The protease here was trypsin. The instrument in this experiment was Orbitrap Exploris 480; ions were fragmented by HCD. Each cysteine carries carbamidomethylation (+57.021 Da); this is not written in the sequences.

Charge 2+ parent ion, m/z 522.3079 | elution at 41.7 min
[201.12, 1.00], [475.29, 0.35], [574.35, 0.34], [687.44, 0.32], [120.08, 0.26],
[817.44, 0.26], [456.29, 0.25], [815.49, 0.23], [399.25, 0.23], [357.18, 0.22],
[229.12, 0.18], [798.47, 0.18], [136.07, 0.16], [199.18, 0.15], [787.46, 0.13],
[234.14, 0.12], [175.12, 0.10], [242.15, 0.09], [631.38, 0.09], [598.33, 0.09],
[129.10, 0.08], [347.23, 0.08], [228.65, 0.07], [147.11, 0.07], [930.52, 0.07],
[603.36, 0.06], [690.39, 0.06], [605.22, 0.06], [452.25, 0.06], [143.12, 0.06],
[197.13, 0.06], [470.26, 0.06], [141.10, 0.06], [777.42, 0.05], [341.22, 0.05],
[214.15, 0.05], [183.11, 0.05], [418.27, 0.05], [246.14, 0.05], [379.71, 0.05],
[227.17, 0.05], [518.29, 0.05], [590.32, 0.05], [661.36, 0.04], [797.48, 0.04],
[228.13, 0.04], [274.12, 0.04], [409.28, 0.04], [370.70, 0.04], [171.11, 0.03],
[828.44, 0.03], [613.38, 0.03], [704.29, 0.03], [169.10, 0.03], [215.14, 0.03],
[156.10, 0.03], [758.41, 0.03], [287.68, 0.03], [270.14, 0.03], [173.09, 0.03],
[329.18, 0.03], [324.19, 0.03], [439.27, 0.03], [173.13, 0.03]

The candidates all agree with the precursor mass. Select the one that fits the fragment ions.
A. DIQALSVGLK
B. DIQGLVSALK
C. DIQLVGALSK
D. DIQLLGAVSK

C, peptide DIQLVGALSK. Ion types: b and y; matched: 5 for A, 6 for B, 12 for C and 9 for D.

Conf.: near certain
Interpreted peaks: y1 (147.11); y2 (234.14); y3 (347.23); y4 (418.27); y5 (475.29); y6 (574.35); y6^2 (287.68); y7 (687.44); y8 (815.49); b2 (229.12); b3 (357.18); b4 (470.26); y1-18 (129.10); y8-18 (797.48); y8-17 (798.47); y8-18^2 (399.25); b4-18 (452.25); a2 (201.12); a3 (329.18); int. IQ-28 (214.15); int. VGA (228.13); int. IQ (242.15); int. QLV (341.22)